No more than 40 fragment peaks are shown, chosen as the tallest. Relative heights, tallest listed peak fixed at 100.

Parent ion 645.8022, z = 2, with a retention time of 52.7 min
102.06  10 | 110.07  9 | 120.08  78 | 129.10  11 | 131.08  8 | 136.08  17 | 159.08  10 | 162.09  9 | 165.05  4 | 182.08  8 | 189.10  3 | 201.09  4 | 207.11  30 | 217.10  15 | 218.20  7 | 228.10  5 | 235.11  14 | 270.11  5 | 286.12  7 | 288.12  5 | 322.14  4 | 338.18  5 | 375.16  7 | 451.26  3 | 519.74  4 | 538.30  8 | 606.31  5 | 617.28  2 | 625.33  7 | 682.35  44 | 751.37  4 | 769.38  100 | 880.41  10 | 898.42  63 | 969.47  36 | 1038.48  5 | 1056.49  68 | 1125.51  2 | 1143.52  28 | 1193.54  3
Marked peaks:
182.08	y(1) +Y
338.18	y(2) +R
451.26	y(3) +L
538.30	y(4) +S
625.33	y(5) +S
682.35	y(6) +G
769.38	y(7) +S
898.42	y(8) +E
969.47	y(9) +A
1056.49	y(10) +S
1143.52	y(11) +S
235.11	b(2) +FS
322.14	b(3) +S
751.37	y(7)-H2O
880.41	y(8)-H2O
1038.48	y(10)-H2O
519.74	y(10)-H2O++
1125.51	y(11)-H2O
217.10	b(2)-H2O
207.11	a(2)
131.08	internal SA-CO
159.08	internal SA
201.09	internal AE
270.11	internal SAE-H2O
288.12	internal SAE
102.06	imm(E)
120.08	imm(F)
136.08	imm(Y)
Likeliest peptide: FSSAESGSSLRY [firm]
PTMs: none | Formula: C55H83N15O21 | Calculated mass: 1289.5888 Da | Matched intensity: 89% | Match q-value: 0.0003 | Protein: Phospholipase DDHD1 (DDHD1, Q8NEL9) | Residues: 91-102 | Protein's organism: Homo sapiens | Precursor neutral mass: 1289.590 Da | Order taken from the database: none

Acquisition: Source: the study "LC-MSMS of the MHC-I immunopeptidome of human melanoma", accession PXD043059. The origin of the sample is Homo sapiens. The peptides went into the measurement without being digested by a protease. Instrument = orbitrap.